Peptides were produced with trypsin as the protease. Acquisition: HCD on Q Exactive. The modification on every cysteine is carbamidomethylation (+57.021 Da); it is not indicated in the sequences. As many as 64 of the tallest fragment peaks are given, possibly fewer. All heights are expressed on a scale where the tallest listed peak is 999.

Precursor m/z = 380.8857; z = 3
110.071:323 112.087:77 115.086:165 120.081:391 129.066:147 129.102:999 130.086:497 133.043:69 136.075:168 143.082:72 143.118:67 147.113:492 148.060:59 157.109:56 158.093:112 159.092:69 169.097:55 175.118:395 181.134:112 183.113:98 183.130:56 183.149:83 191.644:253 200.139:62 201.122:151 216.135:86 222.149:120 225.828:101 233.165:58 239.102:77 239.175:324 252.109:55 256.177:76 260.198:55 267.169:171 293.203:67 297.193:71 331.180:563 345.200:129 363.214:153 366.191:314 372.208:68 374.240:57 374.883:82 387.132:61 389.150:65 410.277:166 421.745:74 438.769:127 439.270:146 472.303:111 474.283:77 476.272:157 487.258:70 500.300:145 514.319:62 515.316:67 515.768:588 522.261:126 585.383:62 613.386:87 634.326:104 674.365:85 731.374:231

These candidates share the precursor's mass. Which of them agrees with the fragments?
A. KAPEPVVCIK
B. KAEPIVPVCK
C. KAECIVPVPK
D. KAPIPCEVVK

D (KAPIPCEVVK). How many b and y ions does each candidate match? 4 for A, 2 for B, 2 for C and 7 for D.

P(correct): 0.99
Fragment assignments:
y1 147.113
y5 634.326
y6 731.374
y6++ 366.191
b2 200.139
b3 297.193
b4 410.277
y1-H2O 129.102
y1-NH3 130.086
b2-NH3 183.113
p-H2O+++ 374.883
int. PCE 387.132
int. CEV 389.150
immonium C(cam) 133.043